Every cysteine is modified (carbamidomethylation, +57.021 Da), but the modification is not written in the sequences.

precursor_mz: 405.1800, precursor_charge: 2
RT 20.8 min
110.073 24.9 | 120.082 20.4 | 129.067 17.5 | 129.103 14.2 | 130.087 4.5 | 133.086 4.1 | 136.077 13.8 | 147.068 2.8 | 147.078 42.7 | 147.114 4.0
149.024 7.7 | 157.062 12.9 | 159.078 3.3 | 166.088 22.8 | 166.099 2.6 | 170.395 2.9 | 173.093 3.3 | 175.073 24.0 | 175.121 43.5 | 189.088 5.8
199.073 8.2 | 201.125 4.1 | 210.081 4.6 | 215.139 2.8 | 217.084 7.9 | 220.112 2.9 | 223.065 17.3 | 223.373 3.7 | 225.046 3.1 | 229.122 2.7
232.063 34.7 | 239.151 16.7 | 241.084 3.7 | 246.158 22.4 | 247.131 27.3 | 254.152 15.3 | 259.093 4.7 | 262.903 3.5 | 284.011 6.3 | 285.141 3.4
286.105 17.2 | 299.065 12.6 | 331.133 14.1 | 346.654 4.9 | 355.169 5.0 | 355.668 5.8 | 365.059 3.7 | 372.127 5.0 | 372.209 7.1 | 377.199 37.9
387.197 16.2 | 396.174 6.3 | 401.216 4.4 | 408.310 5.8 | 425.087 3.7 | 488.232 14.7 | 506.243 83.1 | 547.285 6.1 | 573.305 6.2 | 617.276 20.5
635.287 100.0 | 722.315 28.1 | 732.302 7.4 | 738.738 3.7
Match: SSEEMAR (confidence 99%)
Molecular formula: C30H52N10O14S
Theoretical neutral mass: 808.3385 Da
Protein match: Translation initiation factor eIF2B subunit beta (EIF2B2, P49770)
Residues: 30-36
Neutral mass: 808.345 Da
Order not fixed by the main ion series: none
Peaks accounted for:
y_1	175.121
y_2	246.158
y_3	377.199
y_4	506.243
y_5	635.287
y_6	722.315
b_2	175.073
y_4-H2O	488.232
y_5-H2O	617.276
b_2-H2O	157.062
b_3-H2O	286.105
a_2	147.078
parent-H2O²⁺	396.174
int SE-CO	189.088
int SE-H2O	199.073
int SE	217.084
int EE-H2O	241.084
int EE	259.093

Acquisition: Biological source: Homo sapiens. Digested with trypsin. Fragmentation | HCD.